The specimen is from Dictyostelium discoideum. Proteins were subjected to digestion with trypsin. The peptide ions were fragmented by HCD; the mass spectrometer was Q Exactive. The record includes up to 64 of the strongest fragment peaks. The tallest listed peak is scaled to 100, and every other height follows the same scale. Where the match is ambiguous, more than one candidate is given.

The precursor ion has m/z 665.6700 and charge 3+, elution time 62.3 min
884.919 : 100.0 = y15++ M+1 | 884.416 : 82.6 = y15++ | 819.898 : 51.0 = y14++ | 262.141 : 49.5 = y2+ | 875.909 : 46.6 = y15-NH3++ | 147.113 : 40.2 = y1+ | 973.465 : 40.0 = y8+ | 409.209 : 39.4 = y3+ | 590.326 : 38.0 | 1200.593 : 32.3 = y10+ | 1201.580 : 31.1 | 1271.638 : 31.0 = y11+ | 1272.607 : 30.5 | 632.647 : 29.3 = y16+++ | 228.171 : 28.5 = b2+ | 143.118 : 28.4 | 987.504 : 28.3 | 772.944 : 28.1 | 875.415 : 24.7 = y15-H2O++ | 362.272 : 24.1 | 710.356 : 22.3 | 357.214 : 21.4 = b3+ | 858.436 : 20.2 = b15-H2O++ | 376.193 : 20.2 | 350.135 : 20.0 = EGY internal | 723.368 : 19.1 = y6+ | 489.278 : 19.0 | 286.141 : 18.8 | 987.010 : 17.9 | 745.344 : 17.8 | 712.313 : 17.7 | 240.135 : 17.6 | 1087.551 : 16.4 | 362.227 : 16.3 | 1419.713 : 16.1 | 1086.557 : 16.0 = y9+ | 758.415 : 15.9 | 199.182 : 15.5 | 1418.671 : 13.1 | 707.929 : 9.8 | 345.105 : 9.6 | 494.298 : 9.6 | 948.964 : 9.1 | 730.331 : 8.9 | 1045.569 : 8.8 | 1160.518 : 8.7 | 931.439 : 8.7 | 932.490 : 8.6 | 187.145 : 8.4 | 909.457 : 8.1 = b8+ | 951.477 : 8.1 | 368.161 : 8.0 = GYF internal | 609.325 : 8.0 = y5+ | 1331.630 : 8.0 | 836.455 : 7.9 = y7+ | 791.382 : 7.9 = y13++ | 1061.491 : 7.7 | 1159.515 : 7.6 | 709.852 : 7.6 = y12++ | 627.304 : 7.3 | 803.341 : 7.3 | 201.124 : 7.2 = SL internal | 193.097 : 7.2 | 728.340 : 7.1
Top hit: VKEGYFANIDINSLFDK, carrying a sodium ion in place of a proton (+21.982 Da) at an undetermined site (prob. 90%)